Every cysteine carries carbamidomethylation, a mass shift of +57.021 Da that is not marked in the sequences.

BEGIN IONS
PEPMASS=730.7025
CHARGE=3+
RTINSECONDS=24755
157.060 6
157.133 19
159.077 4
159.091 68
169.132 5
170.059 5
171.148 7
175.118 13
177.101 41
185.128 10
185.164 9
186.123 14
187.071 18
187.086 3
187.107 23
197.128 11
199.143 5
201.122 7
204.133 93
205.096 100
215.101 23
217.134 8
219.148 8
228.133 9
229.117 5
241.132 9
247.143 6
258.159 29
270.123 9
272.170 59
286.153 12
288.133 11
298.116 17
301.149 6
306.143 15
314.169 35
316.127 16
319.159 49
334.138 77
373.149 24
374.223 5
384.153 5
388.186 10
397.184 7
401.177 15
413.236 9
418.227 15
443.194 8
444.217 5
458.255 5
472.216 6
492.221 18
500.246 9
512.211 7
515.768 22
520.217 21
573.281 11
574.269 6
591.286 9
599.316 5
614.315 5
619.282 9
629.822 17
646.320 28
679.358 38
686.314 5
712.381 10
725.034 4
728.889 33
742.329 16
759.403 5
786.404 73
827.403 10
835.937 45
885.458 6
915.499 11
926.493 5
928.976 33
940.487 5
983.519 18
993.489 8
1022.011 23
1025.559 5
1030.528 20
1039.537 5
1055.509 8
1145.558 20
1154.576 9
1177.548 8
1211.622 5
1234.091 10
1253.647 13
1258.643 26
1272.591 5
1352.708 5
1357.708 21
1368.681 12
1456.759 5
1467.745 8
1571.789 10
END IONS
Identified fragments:
mz,ion
204.133,y2 +GK
319.159,y3 +D
418.227,y4 +V
646.320,y6 +PM
759.403,y7 +L
915.499,y8 +R
458.255,y8^2+
1030.528,y9 +D
515.768,y9^2+
1145.558,y10 +D
573.281,y10^2+
1258.643,y11 +I
629.822,y11^2+
1357.708,y12 +V
679.358,y12^2+
728.889,y13^2+ +V
1571.789,y14 +D
786.404,y14^2+
835.937,y15^2+ +V
928.976,y16^2+ +W
993.489,y17^2+ +E
1022.011,y18^2+ +G
205.096,b2 +FG
334.138,b3 +E
520.217,b4 +W
619.282,b5 +V
186.123,y2-18
187.107,y2-17
301.149,y3-18
187.086,b2-18
316.127,b3-18
177.101,a2
306.143,a3
492.221,a4
591.286,a5
159.077,GE-28 internal
171.148,VV-28 internal
187.071,GE internal
199.143,VV internal
201.122,ID-28 internal
215.101,VD internal
229.117,ID internal
258.159,WV-28 internal
286.153,WV internal
314.169,VDV internal
373.149,GEW internal
401.177,WVD internal
413.236,VDVV internal
443.194,PMVD internal
472.216,GEWV internal
500.246,WVDV internal
159.091,immonium W
Potential peptides: {"FGEWVDVVIDDRLPMVDGK": "high, 99%"}
Mods: none | Error: +1.4 ppm | Explained intensity: 74% | Cleavages seen: 16 of 18 | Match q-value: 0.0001 | Protein: Calpain catalytic domain-containing protein (TRIADDRAFT_36865, B3RIE5)

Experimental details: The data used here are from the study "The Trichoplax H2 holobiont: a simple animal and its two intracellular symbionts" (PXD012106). Origin (species): Trichoplax sp. H2. Sample details: material: whole animals. Proteins were subjected to digestion with trypsin. Mass spectrometer: Q Exactive. Fragmentation method: HCD.